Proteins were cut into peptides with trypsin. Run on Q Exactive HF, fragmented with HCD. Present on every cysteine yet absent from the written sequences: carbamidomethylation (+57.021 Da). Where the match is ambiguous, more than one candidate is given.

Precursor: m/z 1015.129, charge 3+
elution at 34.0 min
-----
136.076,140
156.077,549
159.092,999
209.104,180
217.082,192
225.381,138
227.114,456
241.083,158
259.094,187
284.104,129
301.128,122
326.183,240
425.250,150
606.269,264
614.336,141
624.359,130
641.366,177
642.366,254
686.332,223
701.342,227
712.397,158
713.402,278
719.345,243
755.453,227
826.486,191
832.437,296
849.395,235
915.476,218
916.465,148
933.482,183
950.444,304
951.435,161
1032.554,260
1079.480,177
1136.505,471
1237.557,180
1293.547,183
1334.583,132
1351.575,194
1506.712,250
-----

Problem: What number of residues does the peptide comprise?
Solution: The peptide has 26 residues.

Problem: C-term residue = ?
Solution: H, histidine.

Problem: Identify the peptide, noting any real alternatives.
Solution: YFAHSILTVSEEEWNTGETYTCVVAH, probability 0.99

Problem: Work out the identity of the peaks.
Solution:
ion	m/z
immonium Y	136.076
y1	156.077
immonium W	159.092
y2-H2O	209.104
internal-SE	217.082
y2	227.114
internal-EE-H2O	241.083
internal-EE	259.094
internal-WN	301.128
y3	326.183
y4	425.250
b5	606.269
y6	686.332
b6-H2O	701.342
b6	719.345
b7	832.437
y7	849.395
b8-H2O	915.476
b8	933.482
y8	950.444
b9	1032.554
y9	1079.480
y10	1136.505
y11	1237.557
y12-NH3	1334.583
b13	1506.712

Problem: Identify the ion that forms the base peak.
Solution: The peak at m/z 159.092 comes from immonium W, that is, the immonium ion of tryptophan.

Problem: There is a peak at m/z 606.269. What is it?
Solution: The peak at m/z 606.269 is b5: the first 5 residues (YFAHS), charge 1+.

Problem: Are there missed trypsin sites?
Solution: No missed sites.

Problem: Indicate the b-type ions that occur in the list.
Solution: b5, b6, b7, b8, b9 and b13.